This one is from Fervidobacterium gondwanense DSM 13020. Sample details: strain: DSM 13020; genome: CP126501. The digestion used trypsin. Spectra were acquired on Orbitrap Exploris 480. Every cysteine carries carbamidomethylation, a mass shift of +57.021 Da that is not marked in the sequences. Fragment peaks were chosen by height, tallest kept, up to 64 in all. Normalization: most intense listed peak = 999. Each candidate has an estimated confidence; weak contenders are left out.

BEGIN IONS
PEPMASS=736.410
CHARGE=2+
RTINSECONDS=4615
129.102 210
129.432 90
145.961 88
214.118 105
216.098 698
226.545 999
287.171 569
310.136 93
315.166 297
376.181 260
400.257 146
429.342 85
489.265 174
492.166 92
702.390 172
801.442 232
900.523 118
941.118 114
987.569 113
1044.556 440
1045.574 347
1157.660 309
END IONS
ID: TGGVLGSVVNVINDK [99%]
Mods: none
Chemical formula: C63H110N18O22
Share of listed intensity explained: 62%
From protein: Iron-hydrogenase subunit alpha (SAMN02745226_00748, A0A1M7SCP9)
Protein positions: 412-426
Species: Fervidobacterium gondwanense
Order taken from the database: T1-G3, G6-S7, N10-V11, N13-K15
Fragment matches: 376.181 y3 | 489.265 y4 | 702.390 y6 | 801.442 y7 | 900.523 y8 | 1044.556 y10 | 1157.660 y11 | 216.098 b3 | 315.166 b4 | 129.102 y1-H2O | 287.171 a4 | 214.118 internal-VN